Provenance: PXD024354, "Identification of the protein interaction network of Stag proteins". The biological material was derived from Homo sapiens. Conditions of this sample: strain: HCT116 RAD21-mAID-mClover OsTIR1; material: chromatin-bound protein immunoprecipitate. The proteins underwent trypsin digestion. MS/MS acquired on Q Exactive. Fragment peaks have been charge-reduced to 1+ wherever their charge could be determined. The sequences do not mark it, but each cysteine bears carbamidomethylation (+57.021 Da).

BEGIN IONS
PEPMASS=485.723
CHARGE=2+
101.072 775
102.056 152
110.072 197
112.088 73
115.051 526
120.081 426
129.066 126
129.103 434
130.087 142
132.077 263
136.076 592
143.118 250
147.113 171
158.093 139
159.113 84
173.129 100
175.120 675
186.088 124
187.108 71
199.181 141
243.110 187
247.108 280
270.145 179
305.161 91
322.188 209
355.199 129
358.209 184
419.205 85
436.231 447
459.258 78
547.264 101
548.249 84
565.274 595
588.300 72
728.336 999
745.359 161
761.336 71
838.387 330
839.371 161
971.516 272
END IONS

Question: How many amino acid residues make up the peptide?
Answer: Residues: 8.

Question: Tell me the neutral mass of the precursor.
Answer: Multiplying (m/z − 1.00728) by 2 gives a neutral mass of 969.431 Da.

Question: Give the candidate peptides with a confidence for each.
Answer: GGQYENFR
Posterior probability: 99%

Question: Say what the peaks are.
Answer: imm. Q at 101.072; imm. E at 102.056; imm. R-NH3 at 112.088; b(2) at 115.051; imm. F at 120.081; imm. Y at 136.076; y(1)-NH3 at 158.093; y(1) at 175.120; GQ internal at 186.088; b(3) at 243.110; y(2)-NH3 at 305.161; y(2) at 322.188; y(3)-NH3 at 419.205; y(3) at 436.231; y(4)-H2O at 547.264; y(4)-NH3 at 548.249; y(4) at 565.274; y(5) at 728.336; y(6)-H2O at 838.387; y(6)-NH3 at 839.371